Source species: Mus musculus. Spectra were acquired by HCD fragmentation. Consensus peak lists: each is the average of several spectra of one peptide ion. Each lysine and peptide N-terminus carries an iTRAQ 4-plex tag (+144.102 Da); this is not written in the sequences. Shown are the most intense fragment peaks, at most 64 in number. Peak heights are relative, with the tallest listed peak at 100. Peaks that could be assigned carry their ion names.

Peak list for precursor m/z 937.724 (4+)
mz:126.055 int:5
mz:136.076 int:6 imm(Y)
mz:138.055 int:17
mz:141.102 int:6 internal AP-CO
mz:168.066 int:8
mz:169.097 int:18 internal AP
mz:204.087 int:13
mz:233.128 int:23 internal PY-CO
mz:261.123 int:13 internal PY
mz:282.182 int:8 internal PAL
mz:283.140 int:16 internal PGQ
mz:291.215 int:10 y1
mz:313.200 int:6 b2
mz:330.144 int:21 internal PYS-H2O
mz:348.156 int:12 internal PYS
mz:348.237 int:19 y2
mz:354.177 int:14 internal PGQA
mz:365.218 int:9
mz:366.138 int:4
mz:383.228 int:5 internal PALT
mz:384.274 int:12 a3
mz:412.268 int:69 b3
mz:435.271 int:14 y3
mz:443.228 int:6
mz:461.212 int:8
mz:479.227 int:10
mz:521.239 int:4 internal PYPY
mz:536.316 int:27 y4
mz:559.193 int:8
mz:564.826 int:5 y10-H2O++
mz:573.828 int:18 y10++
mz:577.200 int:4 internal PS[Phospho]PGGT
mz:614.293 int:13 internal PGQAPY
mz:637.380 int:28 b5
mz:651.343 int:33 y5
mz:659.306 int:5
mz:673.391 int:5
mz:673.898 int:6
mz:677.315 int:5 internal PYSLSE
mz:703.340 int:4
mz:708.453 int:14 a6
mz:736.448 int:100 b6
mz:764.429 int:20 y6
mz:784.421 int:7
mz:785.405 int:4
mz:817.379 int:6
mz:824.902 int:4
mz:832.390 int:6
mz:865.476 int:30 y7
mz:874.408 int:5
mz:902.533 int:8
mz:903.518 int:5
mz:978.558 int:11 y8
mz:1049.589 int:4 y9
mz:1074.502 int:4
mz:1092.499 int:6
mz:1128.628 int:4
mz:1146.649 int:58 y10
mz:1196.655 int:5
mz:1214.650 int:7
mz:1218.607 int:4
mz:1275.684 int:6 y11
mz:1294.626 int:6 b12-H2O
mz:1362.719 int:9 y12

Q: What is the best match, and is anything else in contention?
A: PAVPQVPS[Phospho]PGGTPGQAPYPYSLSEPALTLDTSGK
ID confidence: fairly confident, 85%
Other candidates: PAVPQVPSPGGT[Phospho]PGQAPYPYSLSEPALTLDTSGK - doubtful, 10%
Positional isomers that this scan does not fully resolve.

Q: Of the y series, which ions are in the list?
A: y1, y2, y3, y4, y5, y6, y7, y8, y9, y10, y11 and y12.

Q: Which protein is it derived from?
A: Constitutive coactivator of PPAR-gamma-like protein 1 (FAM120A, Q6A0A9), residues 375 to 408.